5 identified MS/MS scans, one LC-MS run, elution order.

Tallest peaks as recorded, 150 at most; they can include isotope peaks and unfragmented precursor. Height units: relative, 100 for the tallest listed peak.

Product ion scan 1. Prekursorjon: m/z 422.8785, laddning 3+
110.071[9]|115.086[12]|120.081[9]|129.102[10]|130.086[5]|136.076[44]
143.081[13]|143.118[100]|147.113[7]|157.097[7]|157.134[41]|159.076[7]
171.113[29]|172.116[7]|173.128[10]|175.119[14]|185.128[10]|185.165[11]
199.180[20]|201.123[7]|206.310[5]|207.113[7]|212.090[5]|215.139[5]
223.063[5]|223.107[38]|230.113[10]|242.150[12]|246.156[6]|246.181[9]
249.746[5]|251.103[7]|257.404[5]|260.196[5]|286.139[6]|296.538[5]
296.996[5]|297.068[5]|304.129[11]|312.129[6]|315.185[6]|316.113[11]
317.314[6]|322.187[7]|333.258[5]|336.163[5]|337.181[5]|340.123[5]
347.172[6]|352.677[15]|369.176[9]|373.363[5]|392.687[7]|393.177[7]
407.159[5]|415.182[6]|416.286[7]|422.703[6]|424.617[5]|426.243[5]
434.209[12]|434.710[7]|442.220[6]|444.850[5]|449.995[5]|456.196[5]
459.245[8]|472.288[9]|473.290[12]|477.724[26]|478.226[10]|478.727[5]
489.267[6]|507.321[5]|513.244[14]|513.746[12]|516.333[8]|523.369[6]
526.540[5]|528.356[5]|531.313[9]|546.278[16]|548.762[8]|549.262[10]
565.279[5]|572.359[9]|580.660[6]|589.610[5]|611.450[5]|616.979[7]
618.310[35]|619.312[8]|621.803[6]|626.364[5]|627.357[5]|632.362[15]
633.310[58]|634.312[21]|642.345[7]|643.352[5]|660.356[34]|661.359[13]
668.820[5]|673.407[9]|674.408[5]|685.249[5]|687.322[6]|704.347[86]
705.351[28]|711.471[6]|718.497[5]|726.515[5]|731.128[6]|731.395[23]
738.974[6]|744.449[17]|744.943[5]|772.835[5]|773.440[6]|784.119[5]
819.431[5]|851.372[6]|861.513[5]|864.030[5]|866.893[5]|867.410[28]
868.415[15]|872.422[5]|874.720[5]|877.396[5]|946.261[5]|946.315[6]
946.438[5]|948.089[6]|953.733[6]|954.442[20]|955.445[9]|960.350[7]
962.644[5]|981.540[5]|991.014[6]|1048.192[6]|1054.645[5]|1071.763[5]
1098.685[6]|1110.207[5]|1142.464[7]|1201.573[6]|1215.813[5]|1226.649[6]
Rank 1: AVAASYASSHFR
Estimated probability: 99%
Modifications: none
Identified fragments: imm H = 110.071, internal-AA-CO = 115.086, imm F = 120.081, imm Y = 136.076, internal-AA = 143.081, a2 = 143.118, internal-AS = 159.076, b2 = 171.113, b2 M+1 = 172.116, y1 = 175.119, internal-SY-CO = 223.107, internal-AAS = 230.113, b3 = 242.150, internal-SY = 251.103, internal-SSH = 312.129, y2 = 322.187, y6 2+ = 352.677, internal-AASY = 393.177, y7 2+ = 434.209, y7 2+ M+1 = 434.710, y3-NH3 = 442.220, y3 = 459.245, y8 2+ = 477.724, y8 2+ M+1 = 478.226, y8 2+ M+2 = 478.727, y9 2+ = 513.244, y9 2+ M+1 = 513.746, y4 = 546.278, y10 2+ = 548.762, y10 2+ M+1 = 549.262, y5 = 633.310, y5 M+1 = 634.312, y6-NH3 = 687.322, y6 = 704.347, y6 M+1 = 705.351, y7 = 867.410, y7 M+1 = 868.415, y8 = 954.442, y8 M+1 = 955.445

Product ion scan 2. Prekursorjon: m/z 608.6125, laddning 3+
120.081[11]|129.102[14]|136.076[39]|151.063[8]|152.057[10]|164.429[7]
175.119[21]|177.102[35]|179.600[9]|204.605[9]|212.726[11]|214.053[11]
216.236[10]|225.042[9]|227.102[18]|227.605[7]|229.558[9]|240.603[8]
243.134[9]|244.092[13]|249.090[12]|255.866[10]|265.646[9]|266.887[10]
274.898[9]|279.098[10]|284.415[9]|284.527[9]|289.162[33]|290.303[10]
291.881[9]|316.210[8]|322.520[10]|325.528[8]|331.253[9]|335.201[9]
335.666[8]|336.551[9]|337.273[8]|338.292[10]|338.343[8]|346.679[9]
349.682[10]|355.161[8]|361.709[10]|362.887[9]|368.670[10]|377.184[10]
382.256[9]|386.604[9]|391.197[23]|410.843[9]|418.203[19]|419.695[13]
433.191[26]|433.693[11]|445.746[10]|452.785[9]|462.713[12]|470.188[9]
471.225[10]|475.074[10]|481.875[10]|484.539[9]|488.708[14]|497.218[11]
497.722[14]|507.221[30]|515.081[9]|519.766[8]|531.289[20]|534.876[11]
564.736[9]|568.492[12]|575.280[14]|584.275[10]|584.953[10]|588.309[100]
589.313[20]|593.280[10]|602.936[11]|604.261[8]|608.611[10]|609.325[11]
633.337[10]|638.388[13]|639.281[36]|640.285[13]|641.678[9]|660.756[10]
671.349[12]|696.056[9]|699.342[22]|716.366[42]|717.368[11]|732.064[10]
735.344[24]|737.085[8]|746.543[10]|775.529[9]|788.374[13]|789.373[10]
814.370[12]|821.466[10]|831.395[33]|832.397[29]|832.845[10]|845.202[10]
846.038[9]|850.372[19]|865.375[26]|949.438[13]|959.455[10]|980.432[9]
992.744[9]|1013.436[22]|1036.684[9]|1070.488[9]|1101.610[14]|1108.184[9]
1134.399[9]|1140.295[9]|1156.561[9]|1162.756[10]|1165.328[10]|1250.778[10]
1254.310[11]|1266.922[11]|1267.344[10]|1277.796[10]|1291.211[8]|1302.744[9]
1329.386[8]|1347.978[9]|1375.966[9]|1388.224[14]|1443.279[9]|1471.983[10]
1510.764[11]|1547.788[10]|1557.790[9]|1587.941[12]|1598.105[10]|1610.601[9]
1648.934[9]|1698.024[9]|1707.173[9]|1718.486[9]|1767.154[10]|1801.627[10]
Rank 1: TM[Oxidation]KFDPEQDQGLENR
Estimated probability: 99%
Modifications: oxidation on M2
Identified fragments: imm F = 120.081, y1 = 175.119, b2 = 249.090, y2 = 289.162, y6-H2O 2+ = 349.682, internal-PEQ = 355.161, b6 2+ = 368.670, b3 = 377.184, internal-KFD = 391.197, y3 = 418.203, b7 2+ = 433.191, b7 2+ M+1 = 433.693, internal-DPEQ = 470.188, y8-H2O 2+ = 471.225, b8-NH3 2+ = 488.708, b8 2+ = 497.218, b8 2+ M+1 = 497.722, y4 = 531.289, b5-CH4SO = 575.280, y10-H2O 2+ = 584.275, y5 = 588.309, y5 M+1 = 589.313, y10 2+ = 593.280, prec-NH3 3+ = 602.936, prec 3+ = 608.611, b5 = 639.281, b5 M+1 = 640.285, y6-NH3 = 699.342, y6 = 716.366, y6 M+1 = 717.368, y13 2+ = 788.374, y7-NH3 = 814.370, y7 = 831.395, y7 M+1 = 832.397, b7 = 865.375, y8 = 959.455, y9-H2O = 1070.488

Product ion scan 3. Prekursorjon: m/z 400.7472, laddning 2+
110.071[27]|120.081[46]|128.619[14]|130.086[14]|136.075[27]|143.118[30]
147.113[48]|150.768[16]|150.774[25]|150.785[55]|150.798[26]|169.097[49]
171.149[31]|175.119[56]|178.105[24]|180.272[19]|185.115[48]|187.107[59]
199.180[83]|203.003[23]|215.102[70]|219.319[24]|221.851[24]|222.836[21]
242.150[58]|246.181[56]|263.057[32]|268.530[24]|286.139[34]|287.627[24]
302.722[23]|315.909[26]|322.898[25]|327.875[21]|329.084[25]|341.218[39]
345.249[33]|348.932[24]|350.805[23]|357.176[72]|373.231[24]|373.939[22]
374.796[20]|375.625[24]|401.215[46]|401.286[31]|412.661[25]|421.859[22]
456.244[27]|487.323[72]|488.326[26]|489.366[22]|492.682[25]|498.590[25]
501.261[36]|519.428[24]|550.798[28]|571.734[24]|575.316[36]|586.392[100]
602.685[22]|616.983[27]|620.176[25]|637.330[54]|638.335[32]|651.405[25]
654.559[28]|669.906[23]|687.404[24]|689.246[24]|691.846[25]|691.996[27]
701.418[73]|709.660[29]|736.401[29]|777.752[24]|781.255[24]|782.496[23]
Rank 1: VDVAAVVK
Estimated probability: 99%
Modifications: none
Identified fragments: y1-NH3 = 130.086, y1 = 147.113, a2 = 187.107, b2 = 215.102, internal-VAA = 242.150, y2 = 246.181, internal-DVA = 286.139, internal-VAAV = 341.218, y3 = 345.249, internal-DVAA = 357.176, b5 = 456.244, y5 = 487.323, y5 M+1 = 488.326, y6 = 586.392, y7 = 701.418

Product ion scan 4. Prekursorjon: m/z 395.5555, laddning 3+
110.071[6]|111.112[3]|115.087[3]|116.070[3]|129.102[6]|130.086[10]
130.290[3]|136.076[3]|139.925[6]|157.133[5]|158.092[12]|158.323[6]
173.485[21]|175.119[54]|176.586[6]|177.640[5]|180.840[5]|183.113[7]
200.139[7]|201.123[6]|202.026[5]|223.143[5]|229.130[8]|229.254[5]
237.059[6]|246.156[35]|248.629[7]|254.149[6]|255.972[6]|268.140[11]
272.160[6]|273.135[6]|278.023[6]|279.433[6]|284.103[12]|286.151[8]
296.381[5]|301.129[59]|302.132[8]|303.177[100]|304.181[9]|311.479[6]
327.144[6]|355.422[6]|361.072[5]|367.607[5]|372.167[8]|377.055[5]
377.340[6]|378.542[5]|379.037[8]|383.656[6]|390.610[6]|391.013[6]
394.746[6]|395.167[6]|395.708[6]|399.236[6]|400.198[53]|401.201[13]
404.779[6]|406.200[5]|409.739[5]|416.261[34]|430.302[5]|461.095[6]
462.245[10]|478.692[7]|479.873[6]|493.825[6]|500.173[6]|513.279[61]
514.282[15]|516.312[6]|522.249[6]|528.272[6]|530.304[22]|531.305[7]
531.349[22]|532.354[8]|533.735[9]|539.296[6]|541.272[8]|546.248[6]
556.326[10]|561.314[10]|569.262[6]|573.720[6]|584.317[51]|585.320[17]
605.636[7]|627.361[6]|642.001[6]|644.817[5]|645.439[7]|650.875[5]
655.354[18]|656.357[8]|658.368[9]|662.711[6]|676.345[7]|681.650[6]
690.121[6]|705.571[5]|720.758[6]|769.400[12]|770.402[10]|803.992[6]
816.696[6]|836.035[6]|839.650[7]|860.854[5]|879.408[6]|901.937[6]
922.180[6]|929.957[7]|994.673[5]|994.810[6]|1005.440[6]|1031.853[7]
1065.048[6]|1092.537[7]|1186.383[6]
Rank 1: YHVLAANLGAR
Estimated probability: 99%
Modifications: none
Identified fragments: imm H = 110.071, imm Y = 136.076, y1-NH3 = 158.092, y1 = 175.119, y2-NH3 = 229.130, y2 = 246.156, a2 = 273.135, y3-NH3 = 286.151, b2 = 301.129, b2 M+1 = 302.132, y3 = 303.177, y3 M+1 = 304.181, y4-NH3 = 399.236, b3 = 400.198, b3 M+1 = 401.201, y4 = 416.261, b4 = 513.279, b4 M+1 = 514.282, y5 = 530.304, y5 M+1 = 531.305, a5 = 556.326, b5 = 584.317, b5 M+1 = 585.320, a6 = 627.361, b6 = 655.354, b6 M+1 = 656.357, b7 = 769.400, b7 M+1 = 770.402

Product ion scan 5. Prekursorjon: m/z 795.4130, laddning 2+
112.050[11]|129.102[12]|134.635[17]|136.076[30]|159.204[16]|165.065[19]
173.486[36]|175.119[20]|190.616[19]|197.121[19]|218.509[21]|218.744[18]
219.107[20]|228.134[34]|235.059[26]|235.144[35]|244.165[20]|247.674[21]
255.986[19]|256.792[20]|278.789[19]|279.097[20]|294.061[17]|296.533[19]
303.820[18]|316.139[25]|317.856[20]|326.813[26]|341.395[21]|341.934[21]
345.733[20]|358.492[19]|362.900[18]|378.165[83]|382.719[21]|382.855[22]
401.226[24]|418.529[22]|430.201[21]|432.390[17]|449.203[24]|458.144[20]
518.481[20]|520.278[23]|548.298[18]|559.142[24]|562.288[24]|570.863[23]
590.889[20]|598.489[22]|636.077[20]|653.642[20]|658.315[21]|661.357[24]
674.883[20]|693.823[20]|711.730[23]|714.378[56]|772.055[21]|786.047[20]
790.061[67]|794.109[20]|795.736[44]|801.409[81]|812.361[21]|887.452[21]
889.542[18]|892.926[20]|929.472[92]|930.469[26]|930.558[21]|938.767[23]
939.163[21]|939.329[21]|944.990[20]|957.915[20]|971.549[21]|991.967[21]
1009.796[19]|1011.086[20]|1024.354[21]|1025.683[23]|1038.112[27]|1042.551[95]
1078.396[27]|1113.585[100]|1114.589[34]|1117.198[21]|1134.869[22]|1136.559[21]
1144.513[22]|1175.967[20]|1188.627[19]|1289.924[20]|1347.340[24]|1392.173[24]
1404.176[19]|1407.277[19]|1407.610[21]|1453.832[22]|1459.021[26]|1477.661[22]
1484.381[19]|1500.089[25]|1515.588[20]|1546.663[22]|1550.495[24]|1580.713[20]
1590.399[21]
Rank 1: VYDVAIQSPLEEAR
Estimated probability: 99%
Modifications: none
Identified fragments: imm Y = 136.076, y1 = 175.119, a2 = 235.144, b3 = 378.165, internal-YDVA = 449.203, y10-H2O 2+ = 548.298, b6 = 661.357, y6 = 714.378, y7 = 801.409, y8 = 929.472, y8 M+1 = 930.469, y9 = 1042.551, y10 = 1113.585, y10 M+1 = 1114.589

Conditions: Species sampled: Chlamydomonas reinhardtii. Soluble mating secretome separated by SDS-PAGE, gel slices in-gel digested with trypsin; nanoUPLC C18 reversed-phase, 3-35% acetonitrile gradient, Orbitrap Fusion DDA; Mascot search. Sample conditions: material: soluble secretome of mating gametes; extract: SDS-PAGE gel slice, tryptic digest. Digest: trypsin. Mass spectrometer: Orbitrap Fusion.